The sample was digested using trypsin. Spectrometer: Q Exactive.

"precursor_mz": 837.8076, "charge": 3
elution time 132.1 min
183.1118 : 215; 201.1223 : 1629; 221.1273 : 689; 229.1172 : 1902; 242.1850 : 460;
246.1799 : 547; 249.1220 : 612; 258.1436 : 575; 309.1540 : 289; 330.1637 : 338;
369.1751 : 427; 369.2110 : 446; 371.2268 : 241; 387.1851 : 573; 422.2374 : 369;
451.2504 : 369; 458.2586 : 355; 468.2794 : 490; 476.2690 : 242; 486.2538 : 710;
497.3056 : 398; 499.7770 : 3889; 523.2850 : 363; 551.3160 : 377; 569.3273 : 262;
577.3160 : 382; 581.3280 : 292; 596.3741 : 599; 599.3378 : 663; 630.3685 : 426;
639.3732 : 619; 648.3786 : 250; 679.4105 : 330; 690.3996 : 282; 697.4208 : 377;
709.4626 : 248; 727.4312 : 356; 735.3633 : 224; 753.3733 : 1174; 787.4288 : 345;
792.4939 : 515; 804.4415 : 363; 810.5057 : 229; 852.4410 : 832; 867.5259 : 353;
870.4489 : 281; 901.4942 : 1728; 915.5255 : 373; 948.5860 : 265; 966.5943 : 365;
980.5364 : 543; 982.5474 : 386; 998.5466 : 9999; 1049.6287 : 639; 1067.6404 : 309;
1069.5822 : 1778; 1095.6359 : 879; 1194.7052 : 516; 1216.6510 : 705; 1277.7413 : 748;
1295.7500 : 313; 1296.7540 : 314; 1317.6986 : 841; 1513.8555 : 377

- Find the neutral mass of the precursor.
  (m/z − 1.00728) × 3 = 2510.401 Da.

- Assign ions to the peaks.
  a2 at 201.12; internal-TF-CO at 221.13; b2 at 229.12; internal-LK at 242.19; y2 at 246.18; internal-TF at 249.12; internal-TGV at 258.14; internal-PPN at 309.15; b3 at 330.16; b4-H2O at 369.18; internal-PGTL at 369.21; internal-TGVL at 371.23; b4 at 387.19; internal-PPNL at 422.24; y8++ at 451.25; y4-H2O at 458.26; internal-PGTLV at 468.28; y4 at 476.27; b5 at 486.25; y9++ at 499.78; internal-PPNLT at 523.29; internal-PGTLVT at 569.33; y5 at 577.32; b6-H2O at 581.33; b6 at 599.34; b13-H2O++ at 639.37; b13++ at 648.38; y6 at 690.40; b7 at 727.43; y7 at 804.44; y8 at 901.49; y9-H2O at 980.54; b10 at 982.55; y9 at 998.55; a11 at 1067.64; y10 at 1069.58; b11 at 1095.64; b12 at 1194.71; y11 at 1216.65; b13-H2O at 1277.74; b13 at 1295.75; b13 13C at 1296.75; y12 at 1317.70; b15 at 1513.86

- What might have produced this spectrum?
  VETGVLKPGTLVTFAPPNLTTEVK (0.99)